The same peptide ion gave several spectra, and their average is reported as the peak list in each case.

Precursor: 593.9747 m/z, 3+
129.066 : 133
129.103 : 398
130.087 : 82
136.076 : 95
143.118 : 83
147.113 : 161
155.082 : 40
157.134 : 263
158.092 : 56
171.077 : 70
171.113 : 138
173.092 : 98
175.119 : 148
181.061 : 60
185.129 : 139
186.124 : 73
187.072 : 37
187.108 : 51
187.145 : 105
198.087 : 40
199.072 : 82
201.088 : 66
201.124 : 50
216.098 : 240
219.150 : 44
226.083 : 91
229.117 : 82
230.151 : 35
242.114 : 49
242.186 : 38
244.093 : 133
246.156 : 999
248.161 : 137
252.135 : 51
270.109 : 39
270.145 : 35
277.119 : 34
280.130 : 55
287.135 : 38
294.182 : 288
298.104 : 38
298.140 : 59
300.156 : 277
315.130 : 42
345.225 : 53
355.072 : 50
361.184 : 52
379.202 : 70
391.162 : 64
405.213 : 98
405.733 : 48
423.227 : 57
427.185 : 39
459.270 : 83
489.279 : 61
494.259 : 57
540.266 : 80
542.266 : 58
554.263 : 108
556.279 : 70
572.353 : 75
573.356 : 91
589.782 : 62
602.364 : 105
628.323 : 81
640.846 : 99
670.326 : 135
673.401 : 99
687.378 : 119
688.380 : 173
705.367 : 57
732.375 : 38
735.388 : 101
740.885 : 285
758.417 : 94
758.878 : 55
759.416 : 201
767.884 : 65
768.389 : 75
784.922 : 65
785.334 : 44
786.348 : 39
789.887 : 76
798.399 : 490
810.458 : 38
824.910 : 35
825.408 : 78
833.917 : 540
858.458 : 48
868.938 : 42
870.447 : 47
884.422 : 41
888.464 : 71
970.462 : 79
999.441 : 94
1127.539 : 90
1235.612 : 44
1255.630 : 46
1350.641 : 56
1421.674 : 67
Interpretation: IADAEQRGEHALKDAR - 0.99
Theoretical neutral mass: 1778.9024 Da; Matched intensity: 46%; Cleavages seen: 12 of 15; Source protein: Keratin, type II cytoskeletal 2 epidermal (KRT2, P35908); Position in protein: 424-439; Protein's organism: Homo sapiens; Residues whose order the peaks leave open: Q6-E9
Fragment annotation:
- 157.134: a2
- 158.092: y1-NH3
- 173.092: int(AE-CO)
- 175.119: y1
- 185.129: b2
- 187.072: int(AD)
- 201.088: int(AE)
- 242.186: int(LK)
- 246.156: y2
- 300.156: b3
- 361.184: y3
- 405.733: y7++
- 489.279: y4
- 494.259: y13+++
- 554.263: b10++
- 556.279: y15+++
- 589.782: b11++
- 602.364: y5
- 640.846: y11++
- 673.401: y6
- 705.367: y12++
- 732.375: y13-NH3++
- 740.885: y13++
- 758.878: b14-H2O++
- 767.884: b14++
- 768.389: b14++ M+1
- 789.887: y14-NH3++
- 798.399: y14++
- 810.458: y7
- 824.910: y15-H2O++
- 825.408: y15-NH3++
- 833.917: y15++
- 970.462: b9

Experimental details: The sample is from Homo sapiens. Peptides were fragmented with HCD.